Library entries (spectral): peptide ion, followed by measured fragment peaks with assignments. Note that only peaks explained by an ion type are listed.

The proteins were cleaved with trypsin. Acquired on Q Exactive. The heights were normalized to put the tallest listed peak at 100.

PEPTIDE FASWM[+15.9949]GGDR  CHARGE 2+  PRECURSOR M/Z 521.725
159.092	24	immonium W
175.119	60	y1
191.118	100	a2
219.113	73	b2
246.124	24	internal SW-CO
274.119	22	internal SW
306.145	8	b3
404.189	83	y4
487.230	45	y5-CH4SO
551.226	60	y5
673.307	28	y6-CH4SO
737.304	32	y6
760.338	90	y7-CH4SO
824.339	77	y7
831.373	26	y8-CH4SO
895.374	11	y8
Confidence in the match: 99%

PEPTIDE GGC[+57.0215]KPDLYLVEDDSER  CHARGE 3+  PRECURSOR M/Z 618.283
158.093	11	y1-NH3
175.120	52	y1
391.194	44	y3
506.223	46	y4
621.245	50	y5
728.335	21	b7
750.290	100	y6
849.357	70	y7
891.406	65	b8
Confidence in the match: 99%